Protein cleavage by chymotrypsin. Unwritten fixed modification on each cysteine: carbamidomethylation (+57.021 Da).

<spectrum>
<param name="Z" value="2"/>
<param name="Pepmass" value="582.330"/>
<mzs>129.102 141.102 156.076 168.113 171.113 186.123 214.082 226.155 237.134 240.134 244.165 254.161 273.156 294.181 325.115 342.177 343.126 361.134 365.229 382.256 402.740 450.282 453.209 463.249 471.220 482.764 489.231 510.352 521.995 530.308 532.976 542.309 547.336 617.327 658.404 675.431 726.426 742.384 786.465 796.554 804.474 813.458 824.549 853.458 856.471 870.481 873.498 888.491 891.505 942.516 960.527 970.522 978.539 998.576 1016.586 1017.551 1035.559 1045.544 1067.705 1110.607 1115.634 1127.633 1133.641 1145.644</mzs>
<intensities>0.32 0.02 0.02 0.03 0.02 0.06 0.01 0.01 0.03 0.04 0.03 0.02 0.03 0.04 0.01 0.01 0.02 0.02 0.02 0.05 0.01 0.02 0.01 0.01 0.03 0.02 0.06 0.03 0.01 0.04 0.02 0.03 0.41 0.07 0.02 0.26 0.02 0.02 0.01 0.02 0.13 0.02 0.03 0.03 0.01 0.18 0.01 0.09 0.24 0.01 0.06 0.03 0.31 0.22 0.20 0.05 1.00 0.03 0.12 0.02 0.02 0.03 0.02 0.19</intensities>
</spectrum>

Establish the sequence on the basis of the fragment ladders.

For the precursor at m/z 582.330 in charge state 2+, the neutral mass is 1162.645 Da.

Reading from the C-terminal end, the y series starts at water plus a proton (19.018):
y2 294.181: +275.163 = a gap, perhaps F + K
y3 450.282: +156.101 = R
y4 547.336: +97.054 = P
y5 675.431: +128.095 = K
y6 804.474: +129.043 = E
y7 891.505: +87.031 = S
y8 978.539: +87.034 = S
y9 1035.559: +57.020 = G
MH+ minus the last y ion: 128.09 = K

In the b series, reading runs from the N-terminus and begins at a proton (1.007):
b2 186.123: +185.116 = a gap, perhaps G + K
b3 273.156: +87.033 = S
b5 489.231: +216.075 = a gap, perhaps D + T, or E + S
b6 617.327: +128.096 = K
b8 870.481: +253.154 = a gap, perhaps P + R
b9 998.576: +128.095 = K
Step from the final b ion to the whole peptide (MH+ - H2O): 147.07 = F

Assigned peptide KGSSEKPRKF, theoretical mass 1162.646 Da.

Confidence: 0.99
Matched peaks:
b2-H2O	168.113
b2	186.123
int. KP	226.155
int. PR	254.161
b3	273.156
y2	294.181
b4-H2O	342.177
int. GSSE	361.134
int. KPR	382.256
y6^2	402.740
y3	450.282
b5-H2O	471.220
b5	489.231
int. KPRK	510.352
y4-NH3	530.308
y4	547.336
b6	617.327
y5-NH3	658.404
y5	675.431
y6-H2O	786.465
y6	804.474
b8-NH3	853.458
b8	870.481
y7-H2O	873.498
y7	891.505
y8-H2O	960.527
y8	978.539
b9	998.576
y9-H2O	1017.551
y9	1035.559